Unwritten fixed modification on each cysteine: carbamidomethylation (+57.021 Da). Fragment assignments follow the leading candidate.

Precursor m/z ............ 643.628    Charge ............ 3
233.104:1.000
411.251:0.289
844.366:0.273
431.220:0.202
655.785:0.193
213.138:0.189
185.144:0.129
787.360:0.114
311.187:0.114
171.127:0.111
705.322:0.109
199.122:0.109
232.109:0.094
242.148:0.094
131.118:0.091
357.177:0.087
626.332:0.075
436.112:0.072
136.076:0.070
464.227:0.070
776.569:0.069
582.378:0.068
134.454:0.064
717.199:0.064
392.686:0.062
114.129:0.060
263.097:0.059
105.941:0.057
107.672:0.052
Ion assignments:
- 136.076: Imm-Y
- 242.148: b2
- 357.177: b3
- 464.227: y4
- 655.785: y11^2+
- 705.322: y12^2+
- 844.366: y14^2+
Match: LQDYVTESEREDMSAR (0.90)
Modifications: none
Formula: C78H125N23O32S
Protein: Uncharacterized protein (LOC112287550, A9SDD3)
Protein positions: 623-638
Stretches of unproven order: L1-Q2, T6-D12, M13-R16

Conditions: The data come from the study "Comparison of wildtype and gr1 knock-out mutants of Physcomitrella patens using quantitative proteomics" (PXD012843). The origin of the sample is Physcomitrium patens. Experimental condition: material: protonema; treatment: low light; mixed genotypes: wild type background (plastid roGFP2 sensor line) and gr1 knockout. The peptides result from digestion with trypsin. The instrument in this experiment was Q Exactive; ions were fragmented by HCD.